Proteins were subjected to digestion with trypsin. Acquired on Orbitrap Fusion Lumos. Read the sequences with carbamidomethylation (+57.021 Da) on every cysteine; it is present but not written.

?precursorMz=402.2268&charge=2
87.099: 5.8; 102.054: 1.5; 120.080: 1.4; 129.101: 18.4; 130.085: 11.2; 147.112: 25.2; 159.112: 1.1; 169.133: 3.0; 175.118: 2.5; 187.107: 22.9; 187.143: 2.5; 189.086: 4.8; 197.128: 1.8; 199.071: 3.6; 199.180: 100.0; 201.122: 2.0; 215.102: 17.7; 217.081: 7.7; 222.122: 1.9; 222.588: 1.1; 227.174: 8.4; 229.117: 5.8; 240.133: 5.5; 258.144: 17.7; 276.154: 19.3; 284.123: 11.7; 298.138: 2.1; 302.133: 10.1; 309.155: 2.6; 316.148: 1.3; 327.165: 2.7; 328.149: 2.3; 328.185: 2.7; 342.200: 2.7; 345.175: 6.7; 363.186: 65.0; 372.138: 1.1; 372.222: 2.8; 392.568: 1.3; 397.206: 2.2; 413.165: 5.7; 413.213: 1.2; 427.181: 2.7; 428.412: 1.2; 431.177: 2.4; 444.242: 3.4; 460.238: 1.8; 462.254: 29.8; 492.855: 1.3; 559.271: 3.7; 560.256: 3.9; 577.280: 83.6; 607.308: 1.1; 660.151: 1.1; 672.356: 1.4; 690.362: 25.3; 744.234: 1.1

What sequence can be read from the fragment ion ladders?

Precursor at m/z 402.2268 and 2+, hence neutral mass 802.439 Da.

y ladder, read from the C-terminal end, beginning with water plus a proton (19.018):
y1 147.112: +128.094 = K
y2 276.154: +129.042 = E
y3 363.186: +87.032 = S
y4 462.254: +99.068 = V
y5 577.280: +115.026 = D
y6 690.362: +113.082 = L/I
MH+ - last y ion: 113.08 = L/I

Start at 1.007 (a proton) and follow the b series from the N-terminus:
b2 227.174: +226.167 = a mass that would fit L/I + L/I
b3 342.200: +115.026 = D

Spectrum assigned to LIDVSEK (calc. 802.444 Da). These steps cannot tell L from I.

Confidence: very strong, 99%
Annotated peaks:
102.054: imm E
129.101: y1-18
130.085: y1-17
147.112: y1
159.112: internal VS-28
187.107: internal VS
189.086: internal SE-28
199.071: internal SE-18
199.180: a2
201.122: internal ID-28
215.102: internal DV
217.081: internal SE
227.174: b2
229.117: internal ID
258.144: y2-18
276.154: y2
284.123: internal DVS-18
298.138: internal VSE-18
302.133: internal DVS
316.148: internal VSE
328.185: internal IDV
342.200: b3
345.175: y3-18
363.186: y3
431.177: internal DVSE
444.242: y4-18
462.254: y4
559.271: y5-18
560.256: y5-17
577.280: y5
672.356: y6-18
690.362: y6